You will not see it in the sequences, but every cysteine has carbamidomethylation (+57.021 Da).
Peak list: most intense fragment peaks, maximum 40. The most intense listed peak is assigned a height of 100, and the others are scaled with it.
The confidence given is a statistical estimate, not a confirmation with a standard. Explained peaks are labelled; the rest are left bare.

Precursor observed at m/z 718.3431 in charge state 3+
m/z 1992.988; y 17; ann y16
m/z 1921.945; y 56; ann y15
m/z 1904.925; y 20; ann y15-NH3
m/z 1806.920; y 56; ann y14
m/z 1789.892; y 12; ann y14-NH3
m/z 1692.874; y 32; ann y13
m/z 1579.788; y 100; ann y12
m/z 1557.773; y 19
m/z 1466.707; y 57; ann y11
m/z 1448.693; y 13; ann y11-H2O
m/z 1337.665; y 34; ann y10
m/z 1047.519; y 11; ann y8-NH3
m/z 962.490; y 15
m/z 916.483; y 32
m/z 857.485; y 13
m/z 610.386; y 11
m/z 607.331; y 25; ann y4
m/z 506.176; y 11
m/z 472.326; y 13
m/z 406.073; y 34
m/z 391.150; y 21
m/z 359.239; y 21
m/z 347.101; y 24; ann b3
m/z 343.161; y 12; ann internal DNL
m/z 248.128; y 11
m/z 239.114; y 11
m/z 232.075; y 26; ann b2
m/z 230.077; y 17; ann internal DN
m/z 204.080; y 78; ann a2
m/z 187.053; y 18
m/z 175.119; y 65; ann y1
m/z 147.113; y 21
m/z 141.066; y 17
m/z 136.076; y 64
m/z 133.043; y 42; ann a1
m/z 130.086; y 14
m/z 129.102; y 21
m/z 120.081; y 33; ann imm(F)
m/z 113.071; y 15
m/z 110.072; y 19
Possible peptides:
#1 CADNLLECILQTDEFRR [99%]
Modifications: only the fixed ones; Theoretical neutral mass: 2152.0041 Da; Precursor error: +1.6 ppm; Matched intensity: 64%; Cleavages seen: 9 of 16; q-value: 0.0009; Observed mass: 2152.007 Da; Specificity: one end was not made by the enzyme; Residues the ladder does not order: C8-D13, E14-R16

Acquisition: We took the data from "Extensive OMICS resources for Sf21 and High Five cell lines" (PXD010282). The study covers Spodoptera frugiperda and Trichoplusia ni. Sample conditions: strain: Sf21; material: cells; extract: tryptic peptides, high pH reversed-phase prefractionated; method: MaxQuant Andromeda peak list, HCD FTMS. Protease for the digest: trypsin. Peaks come from MaxQuant's processed lists, in which most multiply charged fragments are given as 1+.